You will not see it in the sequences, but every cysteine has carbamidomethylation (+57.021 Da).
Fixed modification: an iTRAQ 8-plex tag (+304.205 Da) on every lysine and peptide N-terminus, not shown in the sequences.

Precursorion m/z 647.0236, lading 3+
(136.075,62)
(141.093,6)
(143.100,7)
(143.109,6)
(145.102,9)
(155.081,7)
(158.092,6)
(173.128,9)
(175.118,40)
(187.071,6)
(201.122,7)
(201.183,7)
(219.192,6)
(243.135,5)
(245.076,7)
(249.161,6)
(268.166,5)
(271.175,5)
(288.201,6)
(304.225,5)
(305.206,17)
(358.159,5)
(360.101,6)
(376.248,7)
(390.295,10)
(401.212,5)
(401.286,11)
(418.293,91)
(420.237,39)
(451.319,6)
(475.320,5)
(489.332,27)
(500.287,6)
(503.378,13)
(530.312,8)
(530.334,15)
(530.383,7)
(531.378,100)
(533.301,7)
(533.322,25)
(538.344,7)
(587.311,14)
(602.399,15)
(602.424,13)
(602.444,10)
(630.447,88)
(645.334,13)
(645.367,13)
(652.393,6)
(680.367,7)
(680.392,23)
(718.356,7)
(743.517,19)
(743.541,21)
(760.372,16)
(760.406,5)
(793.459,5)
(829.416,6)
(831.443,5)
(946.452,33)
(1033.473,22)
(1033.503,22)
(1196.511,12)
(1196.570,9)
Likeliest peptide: LLVLYSGEDDELLR
Match probability: 99%
PTMs: only the fixed ones
Chemical formula: C80[13C]7H143N20[15N]O28
Monoisotopic mass: 1938.0617 Da
Precursor mass error: -6.5 ppm
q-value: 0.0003
Protein match: UNC-45/Cro1/She4 central domain-containing protein (UNC45A, A0ABI7YBI6)
Location: 822-835
Order not fixed by the main ion series: G7-E8
Matched peaks: 175.118 [y1 +R], 288.201 [y2 +L], 401.286 [y3 +L], 530.334 [y4 +E], 645.367 [y5 +D], 760.372 [y6 +D], 946.452 [y8 +GE], 1033.473 [y9 +S], 418.293 [b1 +L], 531.378 [b2 +L], 630.447 [b3 +V], 743.541 [b4 +L], 158.092 [y1-NH3], 271.175 [y2-NH3], 390.295 [a1], 503.378 [a2], 602.444 [a3], 187.071 [GE internal], 243.135 [EL internal], 245.076 [ED internal], 358.159 [DEL internal], 360.101 [EDD internal], 136.075 [Imm-Y]

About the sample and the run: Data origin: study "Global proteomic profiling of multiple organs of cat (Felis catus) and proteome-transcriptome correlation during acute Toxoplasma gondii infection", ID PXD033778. The sample originates from Felis catus. Cats were orally infected with Toxoplasma gondii PRU cysts or given PBS, and six organs were harvested on day 7 post-infection. iTRAQ 8-plex proteomics compared infected and control cats in each organ. Sample details: time: 7 days post-infection. The peptides come from proteins digested with trypsin. Data acquired on TripleTOF 5600.